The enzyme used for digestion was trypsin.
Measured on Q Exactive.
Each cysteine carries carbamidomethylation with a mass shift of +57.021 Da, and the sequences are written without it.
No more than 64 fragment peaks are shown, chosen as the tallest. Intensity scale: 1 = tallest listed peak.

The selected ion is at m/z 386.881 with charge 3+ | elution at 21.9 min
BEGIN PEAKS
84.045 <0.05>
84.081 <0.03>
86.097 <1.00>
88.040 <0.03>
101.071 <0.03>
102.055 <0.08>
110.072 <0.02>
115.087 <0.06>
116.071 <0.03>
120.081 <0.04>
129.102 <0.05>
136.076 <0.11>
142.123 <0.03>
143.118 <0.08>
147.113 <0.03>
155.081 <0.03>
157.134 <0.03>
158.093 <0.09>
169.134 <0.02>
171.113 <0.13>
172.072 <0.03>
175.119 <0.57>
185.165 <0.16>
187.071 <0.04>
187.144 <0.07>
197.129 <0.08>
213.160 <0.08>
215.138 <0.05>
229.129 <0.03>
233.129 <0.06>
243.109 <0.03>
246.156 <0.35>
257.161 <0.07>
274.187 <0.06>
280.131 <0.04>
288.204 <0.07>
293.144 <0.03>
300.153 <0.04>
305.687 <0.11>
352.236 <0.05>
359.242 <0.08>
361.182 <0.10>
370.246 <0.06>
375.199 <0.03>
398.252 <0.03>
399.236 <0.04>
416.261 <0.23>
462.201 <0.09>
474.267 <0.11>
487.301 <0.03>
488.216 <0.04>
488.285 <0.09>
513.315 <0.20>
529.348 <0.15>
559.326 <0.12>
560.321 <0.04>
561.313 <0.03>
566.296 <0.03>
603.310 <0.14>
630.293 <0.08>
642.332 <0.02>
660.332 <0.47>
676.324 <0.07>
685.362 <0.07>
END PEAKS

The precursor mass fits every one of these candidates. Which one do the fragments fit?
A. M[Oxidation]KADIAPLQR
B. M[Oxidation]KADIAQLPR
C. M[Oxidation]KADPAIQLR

Option C: M[Oxidation]KADPAIQLR. Tally of matched b and y ions: 5 for A, 4 for B and 7 for C.

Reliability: 99%
Marked peaks: {"175.119": "y1", "288.204": "y2", "416.261": "y3", "529.348": "y4", "462.201": "b4", "280.131": "b5^2+", "630.293": "b6", "158.093": "y1-NH3", "398.252": "y3-H2O", "399.236": "y3-NH3", "566.296": "b6-CH4SO", "84.045": "Imm-Q-NH3", "84.081": "Imm-K-NH3", "86.097": "Imm-L/I", "88.040": "Imm-D", "101.071": "Imm-Q"}
Probable co-eluting peptide: LGEIDAR (2+), giving b2 171.113, y2 246.156, b3 300.153, y3 361.182, y4 474.267, y5 603.310, y6 660.332